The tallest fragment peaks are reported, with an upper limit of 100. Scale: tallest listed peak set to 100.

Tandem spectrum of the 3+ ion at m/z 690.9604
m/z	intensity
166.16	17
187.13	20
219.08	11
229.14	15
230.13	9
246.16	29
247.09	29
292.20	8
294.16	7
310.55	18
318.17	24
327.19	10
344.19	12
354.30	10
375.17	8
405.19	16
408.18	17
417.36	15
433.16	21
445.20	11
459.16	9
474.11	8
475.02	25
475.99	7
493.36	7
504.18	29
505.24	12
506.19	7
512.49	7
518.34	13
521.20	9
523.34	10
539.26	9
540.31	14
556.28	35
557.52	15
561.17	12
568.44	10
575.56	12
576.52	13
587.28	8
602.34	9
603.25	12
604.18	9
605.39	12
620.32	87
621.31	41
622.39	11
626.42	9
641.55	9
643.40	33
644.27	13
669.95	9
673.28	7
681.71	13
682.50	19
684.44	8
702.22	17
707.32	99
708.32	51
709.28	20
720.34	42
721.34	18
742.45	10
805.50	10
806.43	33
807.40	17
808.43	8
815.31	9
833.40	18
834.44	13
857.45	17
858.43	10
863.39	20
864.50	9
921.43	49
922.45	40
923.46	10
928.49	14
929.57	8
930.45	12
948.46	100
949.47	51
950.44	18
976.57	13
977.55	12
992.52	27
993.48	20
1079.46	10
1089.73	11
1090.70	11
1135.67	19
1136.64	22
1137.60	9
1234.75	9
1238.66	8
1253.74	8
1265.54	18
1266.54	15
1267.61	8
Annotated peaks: 294.16 y2 +M[+15.9949]K, 408.18 y3 +N, 523.34 y4 +D, 620.32 y5 +P, 707.32 y6 +S, 354.30 y6(2+), 806.43 y7 +V, 921.43 y8 +D, 992.52 y9 +A, 1238.66 y11 +DM, 247.09 b2 +VM[+15.9949], 318.17 b3 +A, 375.17 b4 +G, 504.18 b5 +E, 605.39 b6 +T, 720.34 b7 +D, 833.40 b8 +I, 948.46 b9 +D, 475.02 b9(2+), 1079.46 b10 +M, 540.31 b10(2+), 1265.54 b12 +AD, 603.25 y5-NH3, 229.14 b2-H2O, 587.28 b6-H2O, 930.45 b9-H2O, 621.31 y5+i, 708.32 y6+i, 721.34 b7+i, 807.40 y7+i, 949.47 b9+i, 993.48 y9+i, 1266.54 b12+i
Call: VM[+15.9949]AGETDIDMADVSPDNM[+15.9949]K
Confidence in the match: very high, 99%
Modified residues: oxidation on M2 and oxidation on M18
Theoretical neutral mass: 2069.8592 Da
Error: +0.1 ppm
Explained intensity: 51%
Backbone bonds with an ion: 16 of 18
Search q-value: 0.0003
Measured neutral mass: 2069.859 Da
Order taken from the database: V1-M2, M18-K19

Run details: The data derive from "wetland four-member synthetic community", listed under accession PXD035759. The digestion used trypsin. Precursors were fragmented using HCD; instrument: LTQ Orbitrap Elite. MS2 resolution: low (0.5 m/z tolerance).